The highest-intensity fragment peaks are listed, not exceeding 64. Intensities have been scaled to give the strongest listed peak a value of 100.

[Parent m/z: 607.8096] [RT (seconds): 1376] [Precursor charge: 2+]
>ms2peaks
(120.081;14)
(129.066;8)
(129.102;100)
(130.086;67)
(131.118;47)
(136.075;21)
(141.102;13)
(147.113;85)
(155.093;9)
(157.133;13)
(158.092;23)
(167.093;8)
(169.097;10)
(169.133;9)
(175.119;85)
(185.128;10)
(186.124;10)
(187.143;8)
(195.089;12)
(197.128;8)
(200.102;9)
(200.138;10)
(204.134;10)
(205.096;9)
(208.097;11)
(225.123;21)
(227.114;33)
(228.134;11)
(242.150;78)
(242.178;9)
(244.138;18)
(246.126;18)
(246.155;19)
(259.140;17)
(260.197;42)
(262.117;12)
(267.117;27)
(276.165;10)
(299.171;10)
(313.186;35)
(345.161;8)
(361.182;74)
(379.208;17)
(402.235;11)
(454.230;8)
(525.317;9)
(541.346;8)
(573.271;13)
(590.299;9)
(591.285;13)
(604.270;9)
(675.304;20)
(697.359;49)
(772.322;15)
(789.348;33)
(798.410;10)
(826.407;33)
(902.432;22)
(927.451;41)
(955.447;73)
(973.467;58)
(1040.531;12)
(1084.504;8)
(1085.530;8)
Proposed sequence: LQAINAQDGER
Probability correct: 0.99
Mods: none
Chemical formula: C49H83N17O19
Calculated mass: 1213.6051 Da
Backbone bonds with an ion: 7 of 10
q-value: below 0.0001
Source protein: 5-methyltetrahydropteroyltriglutamate--homocysteine methyltransferase (metE, B4EWC2)
Ions assigned: 175.119 = y1, 242.150 = b2, 361.182 = y3, 973.467 = y9, 313.186 = b3, 789.348 = y7, 158.092 = y1-NH3, 902.432 = y8, 225.123 = b2-NH3, 675.304 = y6, 772.322 = y7-NH3, 299.171 = int. AIN, 604.270 = y5, 1084.504 = y10-NH3

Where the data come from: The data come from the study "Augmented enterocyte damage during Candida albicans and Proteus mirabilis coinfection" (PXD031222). Organisms in this study: Candida albicans and Proteus mirabilis HI4320. Experimental condition: strain: HI4320; medium: KBM cell culture medium; treatment: none (unconditioned medium); time: 5 h. Enzymatic digestion was performed using trypsin. Acquired on Q Exactive HF.